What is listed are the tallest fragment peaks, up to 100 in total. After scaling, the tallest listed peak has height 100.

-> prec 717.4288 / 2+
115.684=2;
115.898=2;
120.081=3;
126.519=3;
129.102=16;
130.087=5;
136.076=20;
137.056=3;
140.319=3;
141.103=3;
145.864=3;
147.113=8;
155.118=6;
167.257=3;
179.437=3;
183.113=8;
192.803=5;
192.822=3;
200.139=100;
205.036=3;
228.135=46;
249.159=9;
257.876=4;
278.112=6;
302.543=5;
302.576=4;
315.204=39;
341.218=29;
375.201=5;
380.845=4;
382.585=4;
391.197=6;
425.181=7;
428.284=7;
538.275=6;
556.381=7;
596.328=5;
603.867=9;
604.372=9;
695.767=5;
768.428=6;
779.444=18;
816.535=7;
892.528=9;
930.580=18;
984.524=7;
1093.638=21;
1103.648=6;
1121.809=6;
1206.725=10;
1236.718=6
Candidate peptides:
1. NILYNFLKLPAK 99%
Calculated monoisotopic mass: 1432.8442 Da
Precursor error: -0.8 ppm
Source protein: Beta-1,3-galactosyl-O-glycosyl-glycoprotein beta-1,6-N-acetylglucosaminyltransferase 3 (GCNT3, O95395)
Protein's organism: Homo sapiens
Peak annotations: immonium F (120.081), y(1)-H2O (129.102), y(1)-NH3 (130.087), immonium Y (136.076), y(1) (147.113), a(2) (200.139), b(2) (228.135), YN internal (278.112), y(3) (315.204), b(3) (341.218), NFL internal (375.201), LYN internal (391.197), YNF internal (425.181), y(4) (428.284), y(5) (556.381), y(10)^2 (603.867), y(10)^2 iso1 (604.372), y(7) (816.535), y(8) (930.580), y(9) (1093.638), y(10) (1206.725)

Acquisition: Organism: Homo sapiens. Proteins were subjected to digestion with trypsin. Fragmentation mode: HCD.